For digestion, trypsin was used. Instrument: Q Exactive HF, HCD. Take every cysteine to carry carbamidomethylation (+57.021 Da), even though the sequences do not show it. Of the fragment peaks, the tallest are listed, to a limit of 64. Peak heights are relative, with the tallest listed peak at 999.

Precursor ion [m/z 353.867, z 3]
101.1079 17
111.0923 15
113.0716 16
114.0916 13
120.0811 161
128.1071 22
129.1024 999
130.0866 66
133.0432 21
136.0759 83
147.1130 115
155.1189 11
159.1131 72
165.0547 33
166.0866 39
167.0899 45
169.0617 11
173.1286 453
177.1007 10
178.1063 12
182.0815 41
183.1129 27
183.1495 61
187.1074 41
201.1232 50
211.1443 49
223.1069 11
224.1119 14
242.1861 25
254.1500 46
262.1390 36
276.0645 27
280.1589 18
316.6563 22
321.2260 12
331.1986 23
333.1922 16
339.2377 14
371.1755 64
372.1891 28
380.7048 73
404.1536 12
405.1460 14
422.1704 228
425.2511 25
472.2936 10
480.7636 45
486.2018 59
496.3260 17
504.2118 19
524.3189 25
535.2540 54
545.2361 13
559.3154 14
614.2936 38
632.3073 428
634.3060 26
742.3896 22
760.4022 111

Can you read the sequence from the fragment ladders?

The uncharged mass of the precursor at m/z 353.867 (3+) is 1058.579 Da.

With water plus a proton (19.018) as the starting point, the y ladder from the C-terminus reads:
y1 147.1130: +128.0952 = K
y2 262.1390: +115.0260 = D
y3 422.1704: +160.0314 = C(+57.02)
y4 535.2540: +113.0836 = L/I
y5 632.3073: +97.0533 = P
y6 760.4022: +128.0949 = K
Beyond the last y ion, up to the whole peptide (MH+): 299.18 = an unread stretch

These steps get as far as <gap 299.18>KPLCDK, leaving the gaps open. L is written for L/I.

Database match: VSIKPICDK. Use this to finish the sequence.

299.18 = VSI (calculated 299.185)
Its calculated mass is 1058.579 Da, and the precursor gives 1058.579.

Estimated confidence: 99%
Peak labels:
| m/z | ion |
|---|---|
| 129.1024 | y1-H2O |
| 632.3073 | y5 |
| 422.1704 | y3 |
| 147.1130 | y1 |
| 760.4022 | y6 |
| 380.7048 | y6++ |
| 159.1131 | a2 |
| 130.0866 | y1-NH3 |
| 371.1755 | internal PIC |
| 486.2018 | internal PICD |
| 535.2540 | y4 |
| 480.7636 | y8++ |
| 187.1074 | b2 |
| 614.2936 | y5-H2O |
| 262.1390 | y2 |
| 372.1891 | y6-NH3++ |
| 316.6563 | y5++ |
| 742.3896 | y6-H2O |
| 133.0432 | immonium C(cam) |
| 101.1079 | immonium K |
| 405.1460 | y3-NH3 |
| 339.2377 | internal IKP |